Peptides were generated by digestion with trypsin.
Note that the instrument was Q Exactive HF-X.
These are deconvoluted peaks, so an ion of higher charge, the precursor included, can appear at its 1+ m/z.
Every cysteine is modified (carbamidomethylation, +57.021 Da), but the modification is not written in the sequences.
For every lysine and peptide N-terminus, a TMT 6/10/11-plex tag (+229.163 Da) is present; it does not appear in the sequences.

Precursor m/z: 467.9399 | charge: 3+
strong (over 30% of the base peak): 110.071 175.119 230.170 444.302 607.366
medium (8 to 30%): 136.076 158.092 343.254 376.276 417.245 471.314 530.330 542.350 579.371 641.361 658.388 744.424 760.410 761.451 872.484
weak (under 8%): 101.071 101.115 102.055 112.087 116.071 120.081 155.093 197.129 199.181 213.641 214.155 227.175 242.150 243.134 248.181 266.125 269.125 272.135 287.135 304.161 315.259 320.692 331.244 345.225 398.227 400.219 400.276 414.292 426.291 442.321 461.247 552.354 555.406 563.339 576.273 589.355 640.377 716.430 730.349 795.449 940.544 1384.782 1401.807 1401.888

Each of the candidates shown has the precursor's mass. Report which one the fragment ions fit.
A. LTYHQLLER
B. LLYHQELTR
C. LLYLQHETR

LTYHQLLER, choice A. Ion matches (b and y): 12 for A, 2 for B and 2 for C.

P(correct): 99%
Peaks accounted for: immonium H at 110.07 | b2 at 444.30 | y1 at 175.12 | b3 at 607.37 | intact tag at 230.17 | y4 at 530.33 | y5 at 658.39 | b1 at 343.25 | immonium Y at 136.08 | a3 at 579.37 | y3 at 417.25 | b4 at 744.42 | y5-NH3 at 641.36 | b5 at 872.48 | y1-NH3 at 158.09 | immonium Q at 101.07 | a1 at 315.26 | b3-H2O at 589.36 | b2-H2O at 426.29 | immonium E at 102.06 | y2 at 304.16 | immonium R-NH3 at 112.09 | y6 at 795.45 | int LE at 243.13 | y5-H2O at 640.38 | int QL at 242.15 | y2-NH3 at 287.14 | a4 at 716.43 | int QL-CO at 214.16 | y3-NH3 at 400.22 | int HQ at 266.13 | y5-H2O++ at 320.69 | int LL at 227.18 | int LL-CO at 199.18 | precursor at 1401.81 | y6++ at 398.23